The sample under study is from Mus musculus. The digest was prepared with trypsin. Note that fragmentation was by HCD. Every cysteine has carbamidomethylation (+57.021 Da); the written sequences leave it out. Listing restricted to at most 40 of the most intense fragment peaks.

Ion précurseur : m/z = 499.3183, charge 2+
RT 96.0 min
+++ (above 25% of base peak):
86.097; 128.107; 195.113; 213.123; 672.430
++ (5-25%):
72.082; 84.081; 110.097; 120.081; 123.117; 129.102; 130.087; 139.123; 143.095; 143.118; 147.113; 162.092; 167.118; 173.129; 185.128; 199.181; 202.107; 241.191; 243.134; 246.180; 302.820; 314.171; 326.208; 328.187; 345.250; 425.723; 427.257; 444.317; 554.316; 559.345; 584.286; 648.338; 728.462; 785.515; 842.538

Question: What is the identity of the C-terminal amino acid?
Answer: Lysine (K)

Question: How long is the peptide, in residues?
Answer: Peptide length = 9 residues.

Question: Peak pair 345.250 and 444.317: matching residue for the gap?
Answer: Gap of 99.067 observed, consistent with residue mass 99.068 for valine (V).

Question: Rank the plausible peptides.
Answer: [Acetyl]-LGILDVVVK
Estimated confidence: highly likely, 85%
Other candidates: something unlisted - less likely, 15%

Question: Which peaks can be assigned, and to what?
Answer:
  128.107 a(1)
  213.123 b(2)
  86.097 immonium L/I
  195.113 b(2)-H2O
  672.430 y(6)
  185.128 a(2)
  246.180 y(2)
  147.113 y(1)
  559.345 y(5)
  129.102 y(1)-H2O
  84.081 immonium K-NH3
  444.317 y(4)
  328.187 int LDV
  345.250 y(3)
  427.257 int LDVV
  842.538 y(8)
  72.082 immonium V
  130.087 y(1)-NH3
  785.515 y(7)
  326.208 b(3)
  314.171 int DVV
  554.316 b(5)